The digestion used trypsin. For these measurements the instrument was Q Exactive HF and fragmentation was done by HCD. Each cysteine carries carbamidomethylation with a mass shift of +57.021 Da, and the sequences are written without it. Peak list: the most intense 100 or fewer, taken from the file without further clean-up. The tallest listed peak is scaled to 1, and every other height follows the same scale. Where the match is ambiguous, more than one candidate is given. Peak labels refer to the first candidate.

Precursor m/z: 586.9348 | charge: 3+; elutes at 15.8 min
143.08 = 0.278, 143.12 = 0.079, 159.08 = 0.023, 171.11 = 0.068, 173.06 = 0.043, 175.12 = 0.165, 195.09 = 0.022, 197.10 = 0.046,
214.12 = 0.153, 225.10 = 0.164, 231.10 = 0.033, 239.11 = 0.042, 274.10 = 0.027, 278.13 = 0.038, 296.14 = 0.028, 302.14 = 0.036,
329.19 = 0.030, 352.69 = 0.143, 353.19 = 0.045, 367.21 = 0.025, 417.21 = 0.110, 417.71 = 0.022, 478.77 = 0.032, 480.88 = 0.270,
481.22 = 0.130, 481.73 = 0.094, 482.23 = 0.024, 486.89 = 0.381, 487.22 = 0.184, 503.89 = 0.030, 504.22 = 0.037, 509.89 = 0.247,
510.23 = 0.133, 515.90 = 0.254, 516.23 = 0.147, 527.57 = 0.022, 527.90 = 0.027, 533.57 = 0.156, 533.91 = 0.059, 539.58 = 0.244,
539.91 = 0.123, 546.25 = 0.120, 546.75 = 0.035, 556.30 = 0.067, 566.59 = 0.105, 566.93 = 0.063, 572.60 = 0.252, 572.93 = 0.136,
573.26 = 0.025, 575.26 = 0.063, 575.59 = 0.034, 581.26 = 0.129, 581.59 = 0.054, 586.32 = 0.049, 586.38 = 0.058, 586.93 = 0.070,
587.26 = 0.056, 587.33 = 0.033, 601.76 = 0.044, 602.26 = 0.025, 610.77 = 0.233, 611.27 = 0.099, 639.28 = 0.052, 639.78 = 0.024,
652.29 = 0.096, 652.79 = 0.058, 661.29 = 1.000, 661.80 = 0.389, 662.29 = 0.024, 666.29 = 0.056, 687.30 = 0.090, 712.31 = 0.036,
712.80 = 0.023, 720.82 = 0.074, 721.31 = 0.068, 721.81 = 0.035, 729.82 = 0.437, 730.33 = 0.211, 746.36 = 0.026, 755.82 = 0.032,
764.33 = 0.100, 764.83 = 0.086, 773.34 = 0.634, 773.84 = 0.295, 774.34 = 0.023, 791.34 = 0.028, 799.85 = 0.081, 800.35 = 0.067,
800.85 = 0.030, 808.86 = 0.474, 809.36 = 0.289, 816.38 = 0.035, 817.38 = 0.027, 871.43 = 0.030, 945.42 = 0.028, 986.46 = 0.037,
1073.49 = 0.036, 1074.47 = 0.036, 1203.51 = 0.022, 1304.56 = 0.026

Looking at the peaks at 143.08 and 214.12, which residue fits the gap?
Here the gap is 71.04, a match for alanine (A) with its residue mass of 71.04.

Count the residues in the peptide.
Residues: 14.

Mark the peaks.
175.12 y1 +R | 352.69 y5²⁺ | 417.21 y6²⁺ +E | 481.73 y7²⁺ +E | 546.25 y8²⁺ +E | 610.77 y9²⁺ +E | 661.29 y10²⁺ +T | 729.82 y11²⁺ +H | 486.89 y11³⁺ | 773.34 y12²⁺ +S | 515.90 y12³⁺ | 808.86 y13²⁺ +A | 539.58 y13³⁺ | 143.08 b1 +(+43.01)-V | 214.12 b2 +A | 556.30 y4-NH3 | 816.38 y6-NH3 | 945.42 y7-NH3 | 1073.49 y8-H2O | 1074.47 y8-NH3 | 1203.51 y9-NH3 | 601.76 y9-H2O²⁺ | 1304.56 y10-NH3 | 652.29 y10-H2O²⁺ | 720.82 y11-H2O²⁺ | 764.33 y12-H2O²⁺ | 799.85 y13-H2O²⁺ | 581.26 prec-NH3³⁺ | 586.93 prec³⁺ | 159.08 internal-AS | 197.10 internal-SH-CO | 225.10 internal-SH | 231.10 internal-TE | 239.11 internal-HT | 278.13 internal-ASH-H2O | 296.14 internal-ASH | 353.19 y5²⁺+i | 417.71 y6²⁺+i | 482.23 y7²⁺+i | 487.22 y11³⁺+i | 516.23 y12³⁺+i | 539.91 y13³⁺+i | 546.75 y8²⁺+i | 581.59 prec-NH3³⁺+i | 587.26 prec³⁺+i | 602.26 y9-H2O²⁺+i | 611.27 y9²⁺+i | 652.79 y10-H2O²⁺+i | 661.80 y10²⁺+i | 662.29 y10²⁺+2i | 721.31 y11-H2O²⁺+i | 721.81 y11-H2O²⁺+2i | 730.33 y11²⁺+i | 764.83 y12-H2O²⁺+i | 773.84 y12²⁺+i | 774.34 y12²⁺+2i | 800.35 y13-H2O²⁺+i | 800.85 y13-H2O²⁺+2i | 809.36 y13²⁺+i | 817.38 y6-NH3+i

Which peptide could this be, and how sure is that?
(+43.01)-VASHTEEEEMNQRR [fairly high, 85%]